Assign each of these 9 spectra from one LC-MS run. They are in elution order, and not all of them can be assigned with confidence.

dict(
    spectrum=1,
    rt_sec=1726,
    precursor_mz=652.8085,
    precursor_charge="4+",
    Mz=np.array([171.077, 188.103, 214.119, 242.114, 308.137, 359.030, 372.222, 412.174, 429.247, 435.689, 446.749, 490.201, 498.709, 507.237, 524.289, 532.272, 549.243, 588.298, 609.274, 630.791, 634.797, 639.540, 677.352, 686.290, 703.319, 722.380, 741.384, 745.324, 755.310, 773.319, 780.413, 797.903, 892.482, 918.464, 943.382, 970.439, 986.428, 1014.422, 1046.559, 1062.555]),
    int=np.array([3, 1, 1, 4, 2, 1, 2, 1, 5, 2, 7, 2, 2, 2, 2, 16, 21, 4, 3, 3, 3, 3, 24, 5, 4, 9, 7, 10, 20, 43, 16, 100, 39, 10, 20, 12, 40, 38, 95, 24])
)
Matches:
* GDRGENGSP[+15.9949]GAP[+15.9949]GAPGHP[+15.9949]GPP[+15.9949]GPVGPAGK (prob. 0.20)
* GDRGENGSP[+15.9949]GAP[+15.9949]GAP[+15.9949]GHPGPP[+15.9949]GPVGPAGK (prob. 0.15)
* anything else (prob. 0.65)
Neutral mass: 2607.205 Da
Peak annotations for the first candidate:
171.077,internal-P[+15.9949]G
242.114,internal-P[+15.9949]GA
308.137,internal-GHP[+15.9949]
372.222,y4+
429.247,y5+
446.749,y10++
498.709,b11-H2O++
532.272,y18+++
677.352,y15++
686.290,b7+
741.384,y17++
745.324,a8+
755.310,b8-H2O+
773.319,b8+
797.903,y18++
892.482,y10+
918.464,y21++
943.382,b10+
986.428,a11+
1014.422,b11+
1062.555,y12+

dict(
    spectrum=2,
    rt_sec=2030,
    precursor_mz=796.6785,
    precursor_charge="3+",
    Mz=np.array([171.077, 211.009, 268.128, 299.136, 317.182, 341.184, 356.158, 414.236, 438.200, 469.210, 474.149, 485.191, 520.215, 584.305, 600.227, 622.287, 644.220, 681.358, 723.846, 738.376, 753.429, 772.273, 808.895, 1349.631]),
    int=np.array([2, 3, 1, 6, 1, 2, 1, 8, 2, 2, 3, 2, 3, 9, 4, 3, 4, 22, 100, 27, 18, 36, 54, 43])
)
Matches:
* GEDGDP[+15.9949]GQP[+15.9949]GPP[+15.9949]GPSGEAGPP[+15.9949]GPP[+15.9949]GK (prob. 0.35)
* anything else (prob. 0.65)
Neutral mass: 2387.014 Da
Peak annotations:
171.077,internal-P[+15.9949]G
268.128,internal-P[+15.9949]GP
299.136,internal-P[+15.9949]GQ
317.182,y3+
341.184,y7++
356.158,internal-GQP[+15.9949]G
414.236,y4+
438.200,internal-P[+15.9949]GPP[+15.9949]G
474.149,b5+
584.305,y6+
644.220,b7+
681.358,y7+
723.846,y16++
738.376,y8+
772.273,b8+
808.895,y18++
1349.631,y15+

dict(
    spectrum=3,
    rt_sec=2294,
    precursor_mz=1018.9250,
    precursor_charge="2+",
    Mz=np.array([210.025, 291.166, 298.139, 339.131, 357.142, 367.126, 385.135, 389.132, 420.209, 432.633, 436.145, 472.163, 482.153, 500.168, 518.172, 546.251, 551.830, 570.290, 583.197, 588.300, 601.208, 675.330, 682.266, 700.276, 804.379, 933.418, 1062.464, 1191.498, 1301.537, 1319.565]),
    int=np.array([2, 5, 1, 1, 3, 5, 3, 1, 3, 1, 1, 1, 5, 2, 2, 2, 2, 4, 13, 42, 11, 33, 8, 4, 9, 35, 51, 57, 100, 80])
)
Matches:
* EN[+0.9840]GTDTVQEEEESPAEGSK (prob. 0.90)
Error: +0.6 ppm; Bonds covered: 10 of 18; From protein: Hypoxia up-regulated protein 1 (HYOU1, Q9Y4L1); Neutral mass: 2035.835 Da; Stretches of unproven order: E1-D5, T6-V7, P14-A15, G17-K19
Peak annotations:
291.166,y3+
298.139,internal-PAE
385.135,b4-H2O+
389.132,internal-N[+0.9840]GTD
420.209,y4+
500.168,b5-H2O+
518.172,b5+
570.290,y6-H2O+
588.300,y6+
601.208,b6-H2O+
675.330,y7+
700.276,b7-H2O+
804.379,y8+
933.418,y9+
1062.464,y10+
1191.498,y11+
1301.537,y12-H2O+
1319.565,y12+

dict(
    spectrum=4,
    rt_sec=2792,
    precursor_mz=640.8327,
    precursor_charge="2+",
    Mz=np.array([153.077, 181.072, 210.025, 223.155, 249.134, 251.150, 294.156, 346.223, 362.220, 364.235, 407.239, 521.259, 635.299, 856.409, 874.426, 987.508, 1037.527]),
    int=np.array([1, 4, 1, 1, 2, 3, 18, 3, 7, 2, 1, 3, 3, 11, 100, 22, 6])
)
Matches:
* [+43.0058]-HLIPAANTGESK (prob. 0.40)
* anything else (prob. 0.60)
Neutral mass: 1279.651 Da
Peak annotations:
153.077,a1+
181.072,b1+
294.156,b2+
407.239,b3+
521.259,y5+
635.299,y6+
856.409,y9-H2O+
874.426,y9+
987.508,y10+

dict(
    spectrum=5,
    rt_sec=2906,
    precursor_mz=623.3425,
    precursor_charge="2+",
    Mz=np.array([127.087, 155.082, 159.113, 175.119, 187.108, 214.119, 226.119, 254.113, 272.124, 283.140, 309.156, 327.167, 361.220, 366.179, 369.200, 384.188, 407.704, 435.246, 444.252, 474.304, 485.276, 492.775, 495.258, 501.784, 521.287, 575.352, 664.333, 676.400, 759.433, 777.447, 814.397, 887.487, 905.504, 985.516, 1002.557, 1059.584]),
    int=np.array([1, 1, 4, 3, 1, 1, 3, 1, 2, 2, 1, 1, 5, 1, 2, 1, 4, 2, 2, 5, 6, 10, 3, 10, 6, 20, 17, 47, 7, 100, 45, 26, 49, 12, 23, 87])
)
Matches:
* SVGPQTTTLSVR (prob. 0.99)
Error: -1.6 ppm; Bonds covered: 9 of 11; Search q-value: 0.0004; From protein: Collagen alpha-1(XII) chain (COL12A1, Q99715); Neutral mass: 1244.670 Da; Stretches of unproven order: S1-V2, S10-V11
Peak annotations:
127.087,internal-GP-CO
155.082,internal-GP
159.113,a2+
175.119,y1+
187.108,b2+
226.119,b3-H2O+
283.140,internal-GPQ
309.156,internal-PQT-H2O
327.167,internal-PQT
361.220,y3+
384.188,internal-GPQT
444.252,y8-H2O++
474.304,y4+
492.775,y9-H2O++
501.784,y9++
521.287,y10-H2O++
575.352,y5+
676.400,y6+
759.433,y7-H2O+
777.447,y7+
887.487,y8-H2O+
905.504,y8+
1002.557,y9+
1059.584,y10+

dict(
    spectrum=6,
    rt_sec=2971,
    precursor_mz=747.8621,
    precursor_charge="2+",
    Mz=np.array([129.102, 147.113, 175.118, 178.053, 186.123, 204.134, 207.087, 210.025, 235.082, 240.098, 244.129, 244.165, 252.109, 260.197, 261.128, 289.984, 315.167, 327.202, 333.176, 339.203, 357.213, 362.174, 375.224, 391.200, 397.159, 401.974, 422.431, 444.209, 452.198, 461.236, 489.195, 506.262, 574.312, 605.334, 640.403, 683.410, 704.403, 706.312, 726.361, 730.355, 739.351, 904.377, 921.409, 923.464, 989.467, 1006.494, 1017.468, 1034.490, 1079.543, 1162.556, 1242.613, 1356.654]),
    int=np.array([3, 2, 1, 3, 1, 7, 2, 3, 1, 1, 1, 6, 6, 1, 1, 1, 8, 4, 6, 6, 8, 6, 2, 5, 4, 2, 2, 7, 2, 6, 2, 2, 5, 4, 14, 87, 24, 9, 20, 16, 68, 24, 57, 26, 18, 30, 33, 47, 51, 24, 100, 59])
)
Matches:
* [+43.0058]-REFTESQLQEGK (prob. 0.60)
* anything else (prob. 0.40)
Neutral mass: 1493.710 Da
Peak annotations:
129.102,y1-H2O+
147.113,y1+
186.123,y2-H2O+
204.134,y2+
315.167,y3-H2O+
333.176,y3+
444.209,y4-NH3+
452.198,b7-H2O++
461.236,y4+
574.312,y5+
706.312,b5+
739.351,parent-NH3++
904.377,b7-NH3+
921.409,b7+
1006.494,a8+
1017.468,b8-NH3+
1034.490,b8+
1162.556,b9+

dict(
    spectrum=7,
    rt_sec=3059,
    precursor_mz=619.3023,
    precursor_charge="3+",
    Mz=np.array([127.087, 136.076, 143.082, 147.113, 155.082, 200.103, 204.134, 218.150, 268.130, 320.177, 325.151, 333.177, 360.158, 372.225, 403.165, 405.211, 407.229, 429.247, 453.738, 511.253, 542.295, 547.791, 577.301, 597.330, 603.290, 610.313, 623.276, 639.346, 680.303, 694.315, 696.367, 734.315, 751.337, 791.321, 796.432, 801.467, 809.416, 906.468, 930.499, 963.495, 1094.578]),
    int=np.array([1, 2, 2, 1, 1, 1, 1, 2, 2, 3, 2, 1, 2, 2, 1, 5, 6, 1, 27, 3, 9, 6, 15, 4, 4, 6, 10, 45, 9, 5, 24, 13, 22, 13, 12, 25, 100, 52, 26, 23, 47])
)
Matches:
* VGPP[+15.9949]GSNGNPGPP[+15.9949]GPPGPSGK (prob. 0.30)
* anything else (prob. 0.70)
Neutral mass: 1854.885 Da
Peak annotations:
127.087,internal-GP-CO
147.113,y1+
155.082,internal-GP
204.134,y2+
268.130,internal-GPP[+15.9949]
320.177,y7++
325.151,internal-GPP[+15.9949]G
405.211,y9++
453.738,y10++
511.253,b6+
542.295,y6+
639.346,y7+
696.367,y8+
809.416,y9+
906.468,y10+
963.495,y11+

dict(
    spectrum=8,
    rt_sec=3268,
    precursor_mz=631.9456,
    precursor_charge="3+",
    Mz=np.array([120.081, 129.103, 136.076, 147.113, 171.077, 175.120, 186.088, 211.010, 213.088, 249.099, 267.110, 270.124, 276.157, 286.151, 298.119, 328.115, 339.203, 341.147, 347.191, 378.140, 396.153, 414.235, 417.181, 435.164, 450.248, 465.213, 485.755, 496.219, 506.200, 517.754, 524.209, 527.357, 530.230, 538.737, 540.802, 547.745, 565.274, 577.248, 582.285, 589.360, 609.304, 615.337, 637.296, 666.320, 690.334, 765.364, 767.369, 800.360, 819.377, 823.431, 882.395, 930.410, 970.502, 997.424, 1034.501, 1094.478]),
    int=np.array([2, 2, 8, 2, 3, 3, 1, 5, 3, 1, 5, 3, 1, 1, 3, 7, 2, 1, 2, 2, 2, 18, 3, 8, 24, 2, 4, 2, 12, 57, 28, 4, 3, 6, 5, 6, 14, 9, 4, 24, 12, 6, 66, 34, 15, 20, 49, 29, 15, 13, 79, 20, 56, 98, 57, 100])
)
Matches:
* EHEGAIYPDN[+0.9840]TTDFQR (prob. 0.99)
Error: -1.4 ppm; Bonds covered: 12 of 15; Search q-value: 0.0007; From protein: Ceruloplasmin (CP, P00450); Neutral mass: 1892.815 Da; Stretches of unproven order: E1-H2, G4-A5, F14-Q15
Peak annotations:
120.081,imm F
136.076,imm Y
175.120,y1+
213.088,internal-PD
249.099,b2-H2O+
267.110,b2+
286.151,y2-NH3+
328.115,internal-PDN[+0.9840]
378.140,b3-H2O+
396.153,b3+
435.164,b4-H2O+
450.248,y3+
496.219,a5+
506.200,b5-H2O+
524.209,b5+
538.737,y9-H2O++
547.745,y9++
565.274,y4+
609.304,a6+
637.296,b6+
666.320,y5+
767.369,y6+
800.360,b7+
882.395,y7+
997.424,y8+
1094.478,y9+

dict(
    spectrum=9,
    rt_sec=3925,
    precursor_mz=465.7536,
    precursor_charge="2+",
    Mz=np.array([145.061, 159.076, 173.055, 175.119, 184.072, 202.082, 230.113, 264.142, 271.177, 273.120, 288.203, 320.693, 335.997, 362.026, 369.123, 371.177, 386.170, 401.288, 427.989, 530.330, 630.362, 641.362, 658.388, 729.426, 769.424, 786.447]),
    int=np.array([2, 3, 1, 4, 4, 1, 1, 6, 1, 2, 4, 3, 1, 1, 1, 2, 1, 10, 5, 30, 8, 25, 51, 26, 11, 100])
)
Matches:
* [+43.0058]-TGAQELLR (prob. 0.80)
* anything else (prob. 0.20)
Neutral mass: 929.493 Da
Peak annotations:
145.061,b1+
175.119,y1+
184.072,b2-H2O+
202.082,b2+
271.177,y2-NH3+
273.120,b3+
288.203,y2+
320.693,y5-H2O++
386.170,internal-GAQE
401.288,y3+
530.330,y4+
641.362,y5-NH3+
658.388,y5+
729.426,y6+
769.424,y7-NH3+
786.447,y7+

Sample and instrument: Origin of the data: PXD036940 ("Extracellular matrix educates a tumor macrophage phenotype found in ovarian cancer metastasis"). The sample material stems from Homo sapiens. The study asks whether the tumor extracellular matrix directly educates tumor-associated macrophage phenotypes in ovarian cancer omental metastasis. Patient metastatic tissues were decellularized, and their ECM composition was profiled by ECM-focused proteomics; these profiles were grouped into ECM composition groups and related to disease score and immune cell counts. Monocytes were then cultured on the decellularized tissues. Conditions of this sample: clinical group: ovarian cancer metastasis; extract: ECM enrichment, urea solubilization, trypsin digest. Digestion enzyme: trypsin. Instrument for these spectra: Q Exactive.